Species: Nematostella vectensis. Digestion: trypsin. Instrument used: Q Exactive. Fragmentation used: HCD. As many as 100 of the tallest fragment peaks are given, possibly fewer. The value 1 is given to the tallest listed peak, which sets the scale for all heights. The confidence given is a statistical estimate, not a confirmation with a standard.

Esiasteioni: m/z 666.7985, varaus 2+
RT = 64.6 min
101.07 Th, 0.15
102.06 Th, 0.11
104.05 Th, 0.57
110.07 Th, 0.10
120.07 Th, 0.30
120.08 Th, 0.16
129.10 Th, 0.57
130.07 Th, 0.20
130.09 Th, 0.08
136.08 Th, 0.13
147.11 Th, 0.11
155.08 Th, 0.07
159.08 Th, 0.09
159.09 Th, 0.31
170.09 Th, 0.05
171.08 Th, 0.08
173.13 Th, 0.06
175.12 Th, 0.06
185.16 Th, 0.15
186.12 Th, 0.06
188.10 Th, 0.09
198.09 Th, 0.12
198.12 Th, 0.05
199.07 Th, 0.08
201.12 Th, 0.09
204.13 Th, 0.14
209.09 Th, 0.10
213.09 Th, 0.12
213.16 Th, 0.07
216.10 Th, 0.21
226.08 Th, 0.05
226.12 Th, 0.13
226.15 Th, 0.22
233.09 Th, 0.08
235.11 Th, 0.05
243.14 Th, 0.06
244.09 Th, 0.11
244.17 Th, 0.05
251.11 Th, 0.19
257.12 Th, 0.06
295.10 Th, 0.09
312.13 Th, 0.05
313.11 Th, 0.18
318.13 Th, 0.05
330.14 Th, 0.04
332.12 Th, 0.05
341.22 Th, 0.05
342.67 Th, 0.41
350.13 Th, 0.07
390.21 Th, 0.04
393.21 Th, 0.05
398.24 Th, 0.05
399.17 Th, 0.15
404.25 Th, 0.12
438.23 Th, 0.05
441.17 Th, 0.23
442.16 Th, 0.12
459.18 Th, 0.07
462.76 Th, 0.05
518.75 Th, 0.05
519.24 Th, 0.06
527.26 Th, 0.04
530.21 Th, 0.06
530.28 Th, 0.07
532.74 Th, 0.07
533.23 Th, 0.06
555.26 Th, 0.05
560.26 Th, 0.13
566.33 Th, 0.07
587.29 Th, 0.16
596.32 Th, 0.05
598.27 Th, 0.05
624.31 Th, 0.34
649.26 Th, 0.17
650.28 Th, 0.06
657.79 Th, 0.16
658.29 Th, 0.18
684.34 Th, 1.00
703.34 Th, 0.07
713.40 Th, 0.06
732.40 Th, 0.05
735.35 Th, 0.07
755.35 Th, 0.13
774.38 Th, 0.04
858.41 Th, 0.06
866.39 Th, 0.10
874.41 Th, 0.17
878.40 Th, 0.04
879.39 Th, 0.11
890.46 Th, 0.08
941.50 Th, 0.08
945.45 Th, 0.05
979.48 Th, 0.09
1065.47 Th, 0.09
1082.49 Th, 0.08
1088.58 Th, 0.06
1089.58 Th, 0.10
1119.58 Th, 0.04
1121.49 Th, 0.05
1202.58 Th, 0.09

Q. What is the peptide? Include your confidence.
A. QSNEPKPDWMT - firm, 99%

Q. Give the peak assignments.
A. 101.07 is a1, 102.06 is y1-H2O, 104.05 is imm(M), 120.07 is y1, 159.09 is imm(W), 188.10 is a2, 198.09 is b2-H2O, 199.07 is b2-NH3, 213.09 is internal-PD, 216.10 is b2, 226.08 is internal-NE-H2O, 226.15 is internal-PK, 233.09 is y2-H2O, 244.09 is internal-NE, 251.11 is y2, 312.13 is b3-H2O, 313.11 is b3-NH3, 318.13 is internal-WM, 330.14 is b3, 342.67 is b6++, 399.17 is internal-PDW, 438.23 is internal-PKPD, 441.17 is b4-H2O, 442.16 is b4-NH3, 459.18 is b4, 527.26 is internal-KPDW, 530.21 is internal-PDWM, 532.74 is b9-H2O++, 533.23 is b9-NH3++, 598.27 is b10-H2O++, 624.31 is internal-PKPDW, 649.26 is y5, 657.79 is precursor-H2O++, 658.29 is precursor-NH3++, 755.35 is internal-PKPDWM, 874.41 is y7, 878.40 is b8-H2O, 879.39 is b8-NH3, 1065.47 is b9-NH3, 1082.49 is b9

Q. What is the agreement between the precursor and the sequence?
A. Using the theoretical m/z of 666.7981, one obtains an error of +0.6 ppm.